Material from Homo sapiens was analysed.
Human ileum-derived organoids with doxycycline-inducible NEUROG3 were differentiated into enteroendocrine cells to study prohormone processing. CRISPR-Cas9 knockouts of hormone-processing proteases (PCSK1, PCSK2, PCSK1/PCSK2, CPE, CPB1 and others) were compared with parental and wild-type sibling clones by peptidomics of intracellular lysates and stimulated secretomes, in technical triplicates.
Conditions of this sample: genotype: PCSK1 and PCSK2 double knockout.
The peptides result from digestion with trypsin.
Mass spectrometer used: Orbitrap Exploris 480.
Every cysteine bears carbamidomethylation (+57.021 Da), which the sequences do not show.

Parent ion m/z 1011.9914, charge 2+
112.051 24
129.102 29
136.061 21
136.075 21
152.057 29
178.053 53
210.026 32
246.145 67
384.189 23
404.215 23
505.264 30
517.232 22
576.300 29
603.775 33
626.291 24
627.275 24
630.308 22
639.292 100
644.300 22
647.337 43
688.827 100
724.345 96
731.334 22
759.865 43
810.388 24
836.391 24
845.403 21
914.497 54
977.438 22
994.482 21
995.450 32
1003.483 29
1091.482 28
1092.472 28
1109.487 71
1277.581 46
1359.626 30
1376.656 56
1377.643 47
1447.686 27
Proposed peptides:
#1 AGNGGSSLSYTNPAVAATSANL [good]
PTMs: none | Molecular formula: C84H135N25O33 | Calculated mass: 2021.9654 Da | Precursor mass error: +1.4 ppm | Matched intensity: 52% | Bonds covered: 10 of 21 | From protein: Mucin-1 (MUC1, P15941) | Organism: Homo sapiens | Specificity: one end was not made by the enzyme | Residues the ladder does not order: A1-L8, Y10-T11, P13-A14, S19-A20, N21-L22
Peaks accounted for:
112.051 24 ?
129.102 29 ?
136.061 21 ?
136.075 21 Y immonium
152.057 29 ?
178.053 53 ?
210.026 32 ?
246.145 67 y2
384.189 23 internal TNPA
404.215 23 y4
505.264 30 y5
517.232 22 ?
576.300 29 y6
603.775 33 ?
626.291 24 b8-H2O
627.275 24 b8-NH3
630.308 22 y7-NH3
639.292 100 ?
644.300 22 b8
647.337 43 y7
688.827 100 ?
724.345 96 ?
731.334 22 b9
759.865 43 ?
810.388 24 ?
836.391 24 ?
845.403 21 ?
914.497 54 y10
977.438 22 b11-H2O
994.482 21 ?
995.450 32 b11
1003.483 29 precursor-NH3(2+)
1091.482 28 b12-H2O
1092.472 28 b12-NH3
1109.487 71 b12
1277.581 46 b14
1359.626 30 b15-NH3
1376.656 56 b15
1377.643 47 ?
1447.686 27 b16